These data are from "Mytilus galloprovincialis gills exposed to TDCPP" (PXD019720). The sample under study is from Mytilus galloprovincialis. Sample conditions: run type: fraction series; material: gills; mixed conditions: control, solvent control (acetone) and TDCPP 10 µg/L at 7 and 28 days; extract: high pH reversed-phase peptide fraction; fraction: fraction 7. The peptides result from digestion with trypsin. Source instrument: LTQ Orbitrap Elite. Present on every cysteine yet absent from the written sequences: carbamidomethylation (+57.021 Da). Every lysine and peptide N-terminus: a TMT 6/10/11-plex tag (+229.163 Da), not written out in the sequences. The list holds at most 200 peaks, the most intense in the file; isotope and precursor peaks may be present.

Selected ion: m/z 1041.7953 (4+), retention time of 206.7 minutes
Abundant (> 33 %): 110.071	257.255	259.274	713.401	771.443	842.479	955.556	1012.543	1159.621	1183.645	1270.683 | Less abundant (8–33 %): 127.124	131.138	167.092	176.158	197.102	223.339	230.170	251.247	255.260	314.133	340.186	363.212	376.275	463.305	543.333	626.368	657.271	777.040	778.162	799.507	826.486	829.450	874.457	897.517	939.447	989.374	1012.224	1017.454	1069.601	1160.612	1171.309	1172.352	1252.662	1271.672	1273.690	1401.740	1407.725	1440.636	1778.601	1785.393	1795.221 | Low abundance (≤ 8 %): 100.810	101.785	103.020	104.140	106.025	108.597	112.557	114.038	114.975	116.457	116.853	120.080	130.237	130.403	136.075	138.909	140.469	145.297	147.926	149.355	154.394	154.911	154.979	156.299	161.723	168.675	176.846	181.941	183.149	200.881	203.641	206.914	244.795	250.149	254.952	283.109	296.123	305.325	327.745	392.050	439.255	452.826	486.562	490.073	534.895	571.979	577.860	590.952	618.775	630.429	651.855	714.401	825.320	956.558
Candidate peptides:
- ALELDALNNSHPIEVPVGHPSEVDEIFDAISYSK (confident, 99%)
Share of listed intensity explained: 54%
Protein match: Aminopeptidase (MGAL_10B019629, A0A8B6D196)
Precursor neutral mass: 4163.152 Da
Residues the ladder does not order: A1-E3, L4-D5, P12-D24, E25-I26
Annotation:
| m/z | ion |
|---|---|
| 110.07 | imm(H) |
| 120.08 | imm(F) |
| 127.12 | reporter ion |
| 131.14 | reporter ion |
| 136.08 | imm(Y) |
| 230.17 | tag ion |
| 296.12 | int. PSE-H2O |
| 314.13 | int. PSE |
| 340.19 | int. PIE |
| 376.28 | y1 |
| 439.26 | int. PIEV |
| 463.31 | y2 |
| 543.33 | b3 |
| 626.37 | y3 |
| 657.27 | int. PSEVDE |
| 713.40 | y4 |
| 714.40 | y4 isotope |
| 771.44 | b5 |
| 826.49 | y5 |
| 842.48 | b6 |
| 897.52 | y6 |
| 955.56 | b7 |
| 956.56 | b7 isotope |
| 1012.54 | y7 |
| 1069.60 | b8 |
| 1159.62 | y8 |
| 1183.65 | b9 |
| 1252.66 | b10-H2O |
| 1270.68 | b10 |
| 1401.74 | y10 |
| 1407.73 | b11 |